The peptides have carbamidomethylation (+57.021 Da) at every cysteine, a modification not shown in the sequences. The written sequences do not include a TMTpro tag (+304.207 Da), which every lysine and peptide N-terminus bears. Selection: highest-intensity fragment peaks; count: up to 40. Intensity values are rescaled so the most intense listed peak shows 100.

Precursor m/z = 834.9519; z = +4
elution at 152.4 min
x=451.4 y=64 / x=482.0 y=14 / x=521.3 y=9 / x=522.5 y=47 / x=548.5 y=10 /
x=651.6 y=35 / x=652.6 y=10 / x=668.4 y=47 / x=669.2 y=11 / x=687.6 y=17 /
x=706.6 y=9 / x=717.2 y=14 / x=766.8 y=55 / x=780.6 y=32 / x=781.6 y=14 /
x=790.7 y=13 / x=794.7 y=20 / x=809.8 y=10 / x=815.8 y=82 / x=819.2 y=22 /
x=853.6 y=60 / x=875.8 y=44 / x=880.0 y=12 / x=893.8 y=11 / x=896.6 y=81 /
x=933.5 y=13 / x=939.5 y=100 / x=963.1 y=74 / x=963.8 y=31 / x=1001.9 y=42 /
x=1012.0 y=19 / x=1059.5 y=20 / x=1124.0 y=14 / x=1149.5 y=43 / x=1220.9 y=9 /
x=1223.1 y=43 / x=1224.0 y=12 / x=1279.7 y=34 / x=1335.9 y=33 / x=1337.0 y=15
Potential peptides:
- EGPVQFEEDPFGLDKFLEEAK [0.99]
PTMs: only the fixed ones
Monoisotopic mass: 3335.7747 Da
Mass error: +1.1 ppm
Intensity explained: 48%
Bonds covered: 15 of 20
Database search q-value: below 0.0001
Neutral mass: 3335.778 Da
What each peak is: [(451.4, "y1"), (482.0, "b6(2+)"), (522.5, "y2"), (651.6, "y3"), (652.6, "y3+i"), (687.6, "b4"), (706.6, "y13(3+)"), (717.2, "b10(2+)"), (780.6, "y4"), (781.6, "y4+i"), (790.7, "b11(2+)"), (794.7, "y8(2+)"), (819.2, "b12(2+)"), (875.8, "b13(2+)"), (880.0, "y10(2+)"), (893.8, "y5"), (1001.9, "y12(2+)"), (1059.5, "y13(2+)"), (1124.0, "y14(2+)"), (1149.5, "b15(2+)"), (1220.9, "b8"), (1223.1, "b16(2+)"), (1335.9, "b9"), (1337.0, "b9+i")]

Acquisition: Organism of origin: Homo sapiens. Recorded for this sample: strain: Ramos; material: cells. For digestion, trypsin was used. The technique used to fragment the peptides was CID. Fragments were measured at unit resolution, so match them within 0.5 m/z.